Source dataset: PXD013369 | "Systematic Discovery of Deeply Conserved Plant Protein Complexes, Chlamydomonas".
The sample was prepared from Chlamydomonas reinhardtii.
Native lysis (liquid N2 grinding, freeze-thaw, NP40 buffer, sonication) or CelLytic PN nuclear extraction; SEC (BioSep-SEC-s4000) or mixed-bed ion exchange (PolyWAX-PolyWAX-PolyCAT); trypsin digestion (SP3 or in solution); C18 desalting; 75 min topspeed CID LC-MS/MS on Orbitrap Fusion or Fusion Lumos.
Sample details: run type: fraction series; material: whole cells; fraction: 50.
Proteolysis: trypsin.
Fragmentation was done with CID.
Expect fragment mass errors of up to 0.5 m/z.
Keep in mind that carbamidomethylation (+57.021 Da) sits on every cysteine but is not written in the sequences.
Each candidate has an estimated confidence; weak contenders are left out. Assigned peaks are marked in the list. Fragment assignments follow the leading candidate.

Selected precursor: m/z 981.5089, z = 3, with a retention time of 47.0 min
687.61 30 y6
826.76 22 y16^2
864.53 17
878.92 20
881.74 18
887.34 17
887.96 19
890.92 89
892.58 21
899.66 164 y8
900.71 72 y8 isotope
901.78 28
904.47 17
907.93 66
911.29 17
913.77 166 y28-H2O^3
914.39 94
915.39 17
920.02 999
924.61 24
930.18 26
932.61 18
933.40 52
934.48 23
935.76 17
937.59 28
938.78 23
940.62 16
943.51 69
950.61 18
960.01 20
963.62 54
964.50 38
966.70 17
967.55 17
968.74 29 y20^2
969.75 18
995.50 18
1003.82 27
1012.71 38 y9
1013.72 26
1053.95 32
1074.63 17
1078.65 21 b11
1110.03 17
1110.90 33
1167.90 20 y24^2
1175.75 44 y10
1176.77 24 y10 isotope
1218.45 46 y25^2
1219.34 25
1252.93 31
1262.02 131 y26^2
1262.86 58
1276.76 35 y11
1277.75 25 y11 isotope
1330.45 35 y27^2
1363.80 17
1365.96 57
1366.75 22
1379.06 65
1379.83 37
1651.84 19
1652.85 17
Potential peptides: {"SVPHSTDIVAAGGVGSGSSTYIPDLEGLKK": 0.99}
PTMs: none
Elemental formula: C128H208N34O45
Monoisotopic mass: 2941.5033 Da
Precursor error: +0.5 ppm
Intensity explained: 27%
Source protein: Splicing factor 3A subunit 1 (CHLRE_06g307450v5, A0A2K3DRF1)
Taxon: Chlamydomonas reinhardtii
Neutral mass: 2941.505 Da
Stretches of unproven order: S1-P3, D7-A10, G12-V14, G15-S19, P23-D24, L25-K30